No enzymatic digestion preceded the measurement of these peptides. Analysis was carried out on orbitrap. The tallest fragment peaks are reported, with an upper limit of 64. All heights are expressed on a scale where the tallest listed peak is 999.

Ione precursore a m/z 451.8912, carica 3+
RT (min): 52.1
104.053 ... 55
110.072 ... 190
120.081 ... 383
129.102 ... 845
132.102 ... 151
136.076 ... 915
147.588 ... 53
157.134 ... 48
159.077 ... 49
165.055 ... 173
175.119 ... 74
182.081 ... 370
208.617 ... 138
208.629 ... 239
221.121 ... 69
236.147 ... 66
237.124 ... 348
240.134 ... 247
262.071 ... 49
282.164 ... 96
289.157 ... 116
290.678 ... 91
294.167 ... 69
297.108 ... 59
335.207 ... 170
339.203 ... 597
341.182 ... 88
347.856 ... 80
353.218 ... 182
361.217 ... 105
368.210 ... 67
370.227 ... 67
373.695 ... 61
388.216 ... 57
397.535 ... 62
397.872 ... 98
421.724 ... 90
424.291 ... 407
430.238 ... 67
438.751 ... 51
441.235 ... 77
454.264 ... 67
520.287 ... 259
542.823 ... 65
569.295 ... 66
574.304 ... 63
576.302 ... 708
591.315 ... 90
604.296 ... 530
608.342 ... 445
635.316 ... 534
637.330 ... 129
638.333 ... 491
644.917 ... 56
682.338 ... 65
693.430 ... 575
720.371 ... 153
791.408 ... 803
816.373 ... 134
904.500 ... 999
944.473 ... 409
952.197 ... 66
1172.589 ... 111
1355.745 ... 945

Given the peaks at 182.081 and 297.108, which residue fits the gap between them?
The match is aspartate (D): gap 115.027, residue mass 115.027.

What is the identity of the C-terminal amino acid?
Tyrosine [Y].

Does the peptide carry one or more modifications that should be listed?
None to report.

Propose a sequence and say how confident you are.
HRFYPDKIDY (99%)

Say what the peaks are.
immonium Y = 136.076, a4 = 576.302, b4 = 604.296, b7 = 944.473, immonium F = 120.081, y1 = 182.081, immonium H = 110.072, b6 = 816.373, b9 = 1172.589, internal PDK = 341.182, b3 = 441.235, b3^2 = 221.121, b2 = 294.167, internal PDKI = 454.264, internal PDKID = 569.295, y2 = 297.108, b2^2 = 147.588

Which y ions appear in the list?
y1 and y2.

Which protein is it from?
EH domain-binding protein 1-like protein 1 (EHBP1L1, Q8N3D4), residues 1077 to 1086.